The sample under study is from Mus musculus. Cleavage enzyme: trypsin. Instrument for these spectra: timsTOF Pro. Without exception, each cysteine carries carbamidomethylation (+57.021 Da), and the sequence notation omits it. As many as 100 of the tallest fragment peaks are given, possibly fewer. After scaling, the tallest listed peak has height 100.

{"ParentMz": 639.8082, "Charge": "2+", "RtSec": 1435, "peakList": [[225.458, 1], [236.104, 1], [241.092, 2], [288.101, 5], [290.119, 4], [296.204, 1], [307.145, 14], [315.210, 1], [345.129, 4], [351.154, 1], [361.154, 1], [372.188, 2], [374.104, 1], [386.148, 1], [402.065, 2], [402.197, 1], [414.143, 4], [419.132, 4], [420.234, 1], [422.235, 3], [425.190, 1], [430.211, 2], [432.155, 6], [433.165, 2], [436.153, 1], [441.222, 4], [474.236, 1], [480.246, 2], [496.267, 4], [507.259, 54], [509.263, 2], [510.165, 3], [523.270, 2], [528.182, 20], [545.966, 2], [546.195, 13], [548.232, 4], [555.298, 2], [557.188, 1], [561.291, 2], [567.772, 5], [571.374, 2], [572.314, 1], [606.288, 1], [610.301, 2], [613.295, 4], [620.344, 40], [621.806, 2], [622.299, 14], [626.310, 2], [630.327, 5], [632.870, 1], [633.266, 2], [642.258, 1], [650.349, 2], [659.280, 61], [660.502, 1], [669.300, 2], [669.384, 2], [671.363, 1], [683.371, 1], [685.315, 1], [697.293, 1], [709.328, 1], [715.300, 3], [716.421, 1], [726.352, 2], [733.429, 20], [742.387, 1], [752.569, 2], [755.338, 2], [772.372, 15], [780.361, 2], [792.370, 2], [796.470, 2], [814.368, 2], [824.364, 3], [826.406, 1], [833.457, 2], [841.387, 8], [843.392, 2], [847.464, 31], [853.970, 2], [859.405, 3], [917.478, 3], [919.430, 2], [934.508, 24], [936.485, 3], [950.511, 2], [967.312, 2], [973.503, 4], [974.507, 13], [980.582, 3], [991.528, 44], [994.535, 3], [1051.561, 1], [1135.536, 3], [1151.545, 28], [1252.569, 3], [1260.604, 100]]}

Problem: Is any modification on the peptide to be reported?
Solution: Yes, specifically formylation on the N-terminus.

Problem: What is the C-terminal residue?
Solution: It is lysine (K).

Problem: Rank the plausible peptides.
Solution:
1. [Formyl]-VCGSNLLSICK 90%

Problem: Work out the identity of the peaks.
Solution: 659.280 = b6, 507.259 = y4, 991.528 = y9, 620.344 = y5, 847.464 = y7, 1151.545 = y10, 934.508 = y8, 733.429 = y6, 528.182 = b5-H2O, 772.372 = b7, 307.145 = y2, 974.507 = y9-NH3, 546.195 = b5, 841.387 = b8-H2O, 432.155 = b4, 567.772 = y10-NH3 2+, 288.101 = b2, 973.503 = y9-H2O, 345.129 = b3, 290.119 = y2-NH3, 496.267 = y9 2+, 414.143 = b4-H2O, 419.132 = int(CGSN), 917.478 = y8-NH3, 859.405 = b8, 755.338 = b7-NH3, 372.188 = int(GSNL), 642.258 = b6-NH3, 420.234 = y3, 474.236 = int(LSIC), 361.154 = int(SIC)

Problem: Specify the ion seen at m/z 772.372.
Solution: The signal at m/z 772.372 corresponds to b7, namely the first 7 residues (VCGSNLL), charge 1+.

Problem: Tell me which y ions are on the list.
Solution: y2, y3, y4, y5, y6, y7, y8, y9 and y10.

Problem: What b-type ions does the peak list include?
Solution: b2, b3, b4, b5, b6, b7 and b8.